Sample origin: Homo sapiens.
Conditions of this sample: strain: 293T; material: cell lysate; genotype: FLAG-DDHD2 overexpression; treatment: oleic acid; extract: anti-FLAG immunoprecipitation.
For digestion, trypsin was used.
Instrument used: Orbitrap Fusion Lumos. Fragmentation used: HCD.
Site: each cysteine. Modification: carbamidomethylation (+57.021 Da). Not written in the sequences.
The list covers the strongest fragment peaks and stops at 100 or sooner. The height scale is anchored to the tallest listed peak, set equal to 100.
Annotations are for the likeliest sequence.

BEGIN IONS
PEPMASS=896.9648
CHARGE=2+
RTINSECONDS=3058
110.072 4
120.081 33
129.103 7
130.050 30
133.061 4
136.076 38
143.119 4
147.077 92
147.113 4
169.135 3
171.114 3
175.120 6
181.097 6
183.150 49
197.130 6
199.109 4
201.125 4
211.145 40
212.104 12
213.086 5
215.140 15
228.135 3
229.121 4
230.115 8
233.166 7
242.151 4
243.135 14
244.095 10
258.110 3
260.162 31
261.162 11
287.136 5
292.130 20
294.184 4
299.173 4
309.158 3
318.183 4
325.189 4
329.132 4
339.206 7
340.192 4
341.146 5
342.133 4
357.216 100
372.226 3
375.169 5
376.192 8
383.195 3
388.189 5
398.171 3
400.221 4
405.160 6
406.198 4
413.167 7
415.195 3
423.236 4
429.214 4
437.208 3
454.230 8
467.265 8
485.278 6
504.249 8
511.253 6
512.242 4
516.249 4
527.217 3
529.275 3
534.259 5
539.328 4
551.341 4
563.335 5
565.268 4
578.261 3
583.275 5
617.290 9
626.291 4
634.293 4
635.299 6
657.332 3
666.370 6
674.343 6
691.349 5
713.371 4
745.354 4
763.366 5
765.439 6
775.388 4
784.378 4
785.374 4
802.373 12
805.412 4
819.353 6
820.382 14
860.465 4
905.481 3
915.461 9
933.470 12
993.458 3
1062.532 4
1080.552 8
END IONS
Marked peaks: 120.081 -> immonium F, 130.050 -> y1-NH3, 136.076 -> immonium Y, 143.119 -> internal-GI-CO, 147.077 -> y1, 171.114 -> internal-GI, 183.150 -> internal-PL-CO, 201.125 -> internal-LD-CO, 211.145 -> internal-PL, 212.104 -> internal-QT-H2O, 215.140 -> a2, 229.121 -> internal-LD, 230.115 -> internal-QT, 233.166 -> internal-IF-CO, 242.151 -> y2-H2O, 243.135 -> b2, 244.095 -> internal-DQ, 260.162 -> y2, 261.162 -> internal-IF, 287.136 -> internal-TQG, 292.130 -> internal-YQ, 299.173 -> internal-QGI, 318.183 -> internal-GIF, 339.206 -> y3-H2O, 340.192 -> y3-NH3, 341.146 -> internal-DQP, 357.216 -> y3, 388.189 -> b3-H2O, 400.221 -> internal-TQGI, 406.198 -> b3, 415.195 -> internal-QTQG, 454.230 -> internal-LDQP, 467.265 -> y4-H2O, 485.278 -> y4, 504.249 -> internal-FLDQ, 516.249 -> b4-H2O, 534.259 -> b4, 583.275 -> y5-NH3, 617.290 -> b5-H2O, 635.299 -> b5, 745.354 -> b6-H2O, 763.366 -> b6, 802.373 -> b7-H2O, 820.382 -> b7, 860.465 -> y7, 905.481 -> a8, 915.461 -> b8-H2O, 933.470 -> b8, 1062.532 -> b9-H2O, 1080.552 -> b9
Candidate sequences:
- EIYQTQGIFLDQPLQ: confident, 99%
PTMs: none | Calculated monoisotopic mass: 1791.9043 Da | Bonds covered: 12 of 14 | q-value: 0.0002 | Organism: Homo sapiens | Precursor neutral mass: 1791.915 Da | Order not shown by the fragments: E1-I2, L10-D11